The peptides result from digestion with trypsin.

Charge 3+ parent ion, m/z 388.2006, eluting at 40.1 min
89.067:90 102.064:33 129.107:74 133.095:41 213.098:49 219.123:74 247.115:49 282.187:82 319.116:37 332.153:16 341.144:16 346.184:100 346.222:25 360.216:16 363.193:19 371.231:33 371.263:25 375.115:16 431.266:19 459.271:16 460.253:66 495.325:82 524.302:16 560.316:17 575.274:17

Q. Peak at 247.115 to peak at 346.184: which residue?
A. A residue mass of 99.068, that of valine (V), matches the observed gap of 99.069.

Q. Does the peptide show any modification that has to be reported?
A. Yes (oxidation on M1).

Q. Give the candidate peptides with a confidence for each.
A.
1. M[Oxidation]VVIEDPDTK, near certain, 99%

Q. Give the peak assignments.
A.
363.193  y_3
460.253  y_4
575.274  y_5
247.115  b_2
346.184  b_3
459.271  b_4
282.187  b_3-64
219.123  a_2

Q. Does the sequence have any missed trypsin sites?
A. No.

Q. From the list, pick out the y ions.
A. y3, y4 and y5.

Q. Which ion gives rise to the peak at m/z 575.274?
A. What appears at m/z 575.274 is y_5, namely the last 5 residues (DPDTK), charge 1+.